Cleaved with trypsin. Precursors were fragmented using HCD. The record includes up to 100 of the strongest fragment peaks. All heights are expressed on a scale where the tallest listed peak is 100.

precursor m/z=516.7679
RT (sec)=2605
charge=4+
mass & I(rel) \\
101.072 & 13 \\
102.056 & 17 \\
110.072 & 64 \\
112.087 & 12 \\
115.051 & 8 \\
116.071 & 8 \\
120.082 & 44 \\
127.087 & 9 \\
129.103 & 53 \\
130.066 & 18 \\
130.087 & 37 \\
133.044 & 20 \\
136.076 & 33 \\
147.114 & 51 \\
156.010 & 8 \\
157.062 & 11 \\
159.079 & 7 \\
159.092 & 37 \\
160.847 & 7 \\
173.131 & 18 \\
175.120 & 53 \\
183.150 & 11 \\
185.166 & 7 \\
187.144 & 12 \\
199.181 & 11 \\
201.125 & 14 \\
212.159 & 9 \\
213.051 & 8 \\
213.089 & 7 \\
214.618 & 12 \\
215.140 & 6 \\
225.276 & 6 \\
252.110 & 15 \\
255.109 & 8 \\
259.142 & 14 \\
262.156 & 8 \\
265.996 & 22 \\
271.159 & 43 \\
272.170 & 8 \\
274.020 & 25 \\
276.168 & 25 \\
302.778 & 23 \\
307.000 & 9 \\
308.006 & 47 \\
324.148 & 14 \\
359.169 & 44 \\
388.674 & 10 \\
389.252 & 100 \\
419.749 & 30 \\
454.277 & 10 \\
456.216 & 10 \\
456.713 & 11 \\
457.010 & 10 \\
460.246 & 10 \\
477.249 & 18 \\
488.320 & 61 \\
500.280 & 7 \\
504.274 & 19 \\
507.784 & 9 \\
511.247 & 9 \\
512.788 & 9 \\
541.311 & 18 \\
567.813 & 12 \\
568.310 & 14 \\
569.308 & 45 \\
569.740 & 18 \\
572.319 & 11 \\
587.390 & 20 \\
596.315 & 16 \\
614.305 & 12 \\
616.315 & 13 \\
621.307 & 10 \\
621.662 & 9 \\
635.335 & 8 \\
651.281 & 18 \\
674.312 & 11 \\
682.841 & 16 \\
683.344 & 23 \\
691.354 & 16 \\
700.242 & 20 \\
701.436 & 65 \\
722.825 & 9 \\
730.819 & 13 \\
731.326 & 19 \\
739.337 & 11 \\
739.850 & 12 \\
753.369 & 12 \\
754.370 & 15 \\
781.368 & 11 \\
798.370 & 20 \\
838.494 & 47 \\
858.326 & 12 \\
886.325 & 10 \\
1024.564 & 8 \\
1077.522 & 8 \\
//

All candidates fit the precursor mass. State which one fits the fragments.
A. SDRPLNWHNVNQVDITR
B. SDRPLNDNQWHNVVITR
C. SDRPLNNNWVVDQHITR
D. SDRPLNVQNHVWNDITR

Final answer: B, SDRPLNDNQWHNVVITR. The b and y ions that match come to 9 for A, 18 for B, 8 for C and 9 for D.

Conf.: 99%
Labelled peaks: 175.120 (y1+ +R), 276.168 (y2+ +T), 389.252 (y3+ +I), 488.320 (y4+ +V), 587.390 (y5+ +V), 701.436 (y6+ +N), 838.494 (y7+ +H), 419.749 (y7++), 1024.564 (y8+ +W), 512.788 (y8++), 691.354 (y11++ +DNQ), 359.169 (b3+ +SDR), 456.216 (b4+ +P), 569.308 (b5+ +L), 683.344 (b6+ +N), 798.370 (b7+ +D), 456.713 (b8++ +N), 739.337 (b12++), 259.142 (y2-NH3+), 504.274 (y8-NH3++), 567.813 (y9-H2O++), 568.310 (y9-NH3++), 682.841 (y11-NH3++), 730.819 (b12-NH3++), 541.311 (a5+), 187.144 (internal-IT-CO), 215.140 (internal-IT), 252.110 (internal-HN), 324.148 (internal-WH), 101.072 (immonium Q), 110.072 (immonium H), 112.087 (immonium R-NH3), 159.092 (immonium W), 731.326 (b12-NH3++ M+1)